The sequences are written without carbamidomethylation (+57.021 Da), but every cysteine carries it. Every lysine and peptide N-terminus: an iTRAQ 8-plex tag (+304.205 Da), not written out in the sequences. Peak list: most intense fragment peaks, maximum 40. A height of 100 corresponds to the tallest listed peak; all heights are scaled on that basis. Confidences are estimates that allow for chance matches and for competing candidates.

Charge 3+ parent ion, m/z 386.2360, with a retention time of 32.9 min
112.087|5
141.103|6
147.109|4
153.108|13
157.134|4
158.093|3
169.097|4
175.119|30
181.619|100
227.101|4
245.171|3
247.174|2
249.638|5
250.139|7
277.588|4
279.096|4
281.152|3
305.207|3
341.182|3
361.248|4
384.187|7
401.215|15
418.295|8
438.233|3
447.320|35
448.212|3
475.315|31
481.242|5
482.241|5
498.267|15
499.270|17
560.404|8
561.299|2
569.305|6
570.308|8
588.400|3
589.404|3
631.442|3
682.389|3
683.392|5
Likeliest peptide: LIQPEPR (strong)
PTMs: only the fixed ones
Molecular formula: C45[13C]7H89N14[15N]O14
Monoisotopic mass: 1155.6919 Da
Matched intensity: 24%
Bonds covered: 4 of 6
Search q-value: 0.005
Matched peaks: y1 at 175.119; y3 at 401.215; y4 at 498.267; y4²⁺ at 249.638; b1 at 418.295; y1-NH3 at 158.093; y3-NH3 at 384.187; y4-NH3 at 481.242; a3 at 631.442; R-NH3 immonium at 112.087

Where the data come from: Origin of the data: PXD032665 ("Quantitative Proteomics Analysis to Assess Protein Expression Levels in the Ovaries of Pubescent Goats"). Organism of origin: Capra hircus. Conditions of this sample: strain: Anhui white goat; material: ovary; itraq mix: prepubertal and pubertal ovaries. Proteolysis was carried out with trypsin. Acquired on Q Exactive HF.